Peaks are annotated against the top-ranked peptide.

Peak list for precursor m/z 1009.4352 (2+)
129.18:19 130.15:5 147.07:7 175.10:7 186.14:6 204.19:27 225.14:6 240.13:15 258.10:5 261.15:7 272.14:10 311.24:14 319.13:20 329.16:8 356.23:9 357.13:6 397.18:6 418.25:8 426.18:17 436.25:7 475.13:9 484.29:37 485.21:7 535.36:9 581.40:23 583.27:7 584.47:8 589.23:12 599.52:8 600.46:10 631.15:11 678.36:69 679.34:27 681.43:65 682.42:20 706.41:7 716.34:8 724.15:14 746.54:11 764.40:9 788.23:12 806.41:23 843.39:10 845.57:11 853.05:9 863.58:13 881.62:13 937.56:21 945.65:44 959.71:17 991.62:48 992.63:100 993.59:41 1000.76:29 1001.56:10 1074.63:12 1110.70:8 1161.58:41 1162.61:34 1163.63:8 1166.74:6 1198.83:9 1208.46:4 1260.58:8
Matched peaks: 147.07 = y1 +K, 204.19 = y2 +G, 319.13 = y3 +D, 418.25 = y4 +V, 678.36 = y6 +PY, 806.41 = y7 +K, 937.56 = y8 +M, 1074.63 = y9 +H, 1161.58 = y10 +S, 1260.58 = y11 +V, 706.41 = y12++ +C[+47.9847], 845.57 = y14++ +DY, 258.10 = b2 +EQ, 329.16 = b3 +A, 129.18 = y1-H2O, 186.14 = y2-H2O, 240.13 = b2-H2O, 311.24 = b3-H2O, 426.18 = b4-H2O, 589.23 = b5-H2O, 581.40 = y5 or y10++, 1000.76 = precursor-H2O++, 679.34 = y6 isotope, 1162.61 = y10 isotope
Peptide: EQADYC[+47.9847]VSHMKPYVDGK, very likely
Theoretical neutral mass: 2016.8557 Da
Error: +0.1 ppm
Bonds covered: 13 of 16
Source protein: Spectrin alpha chain, non-erythrocytic 1 (Sptan1, P16546)
Organism: Mus musculus
Order taken from the database: E1-Q2, D4-Y5, P12-Y13

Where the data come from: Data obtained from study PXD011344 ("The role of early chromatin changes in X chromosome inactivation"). Taxonomy: Mus musculus. Sample conditions: strain: TX1072 female embryonic stem cell line or derived clone; material: embryonic stem cell nuclear extract; extract: anti-FLAG immunoprecipitation, on-bead digest. The protease used was trypsin. Peptides were fragmented with HCD and the spectra were recorded on Orbitrap Fusion. Expect fragment mass errors of up to 0.5 m/z.